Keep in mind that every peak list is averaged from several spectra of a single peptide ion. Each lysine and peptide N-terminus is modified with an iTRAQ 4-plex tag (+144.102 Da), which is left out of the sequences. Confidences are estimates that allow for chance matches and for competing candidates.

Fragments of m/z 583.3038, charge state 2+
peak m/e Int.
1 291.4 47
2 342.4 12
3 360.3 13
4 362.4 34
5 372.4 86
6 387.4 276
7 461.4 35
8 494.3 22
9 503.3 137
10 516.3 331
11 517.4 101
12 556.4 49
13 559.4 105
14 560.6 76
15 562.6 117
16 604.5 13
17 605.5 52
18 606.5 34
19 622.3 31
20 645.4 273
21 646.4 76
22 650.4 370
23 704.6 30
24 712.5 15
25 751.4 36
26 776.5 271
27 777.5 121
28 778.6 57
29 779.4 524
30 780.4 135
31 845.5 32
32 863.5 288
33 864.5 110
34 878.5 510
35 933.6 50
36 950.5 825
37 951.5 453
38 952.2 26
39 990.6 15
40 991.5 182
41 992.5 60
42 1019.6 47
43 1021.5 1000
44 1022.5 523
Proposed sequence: ASSMEEVLR (99%)
Modifications: only the fixed ones
Theoretical neutral mass: 1164.5931 Da
Intensity explained: 70%
Backbone bonds with an ion: 8 of 8
From protein: Glycerate dehydrogenase HPR, peroxisomal (HPR, Q9C9W5)
Location: 227-235
Order not shown by the fragments: none
Explained peaks:
* 950.5 = y8
* 779.4 = b6
* 878.5 = b7
* 951.5 = y8 M+1
* 650.4 = b5
* 516.3 = y4
* 863.5 = y7
* 387.4 = y3
* 645.4 = y5
* 776.5 = y6
* 991.5 = b8
* 503.3 = b4-H2O
* 780.4 = b6 M+1
* 777.5 = y6 M+1
* 864.5 = y7 M+1
* 517.4 = y4 M+1
* 372.4 = b3-H2O
* 646.4 = y5 M+1
* 992.5 = b8 M+1
* 933.6 = y8-NH3
* 751.4 = a6
* 362.4 = a3
* 845.5 = y7-H2O
* 622.3 = a5

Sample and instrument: The sample was sourced from Arabidopsis thaliana. Fragmented using CID. MS2 resolution: low (0.5 m/z tolerance).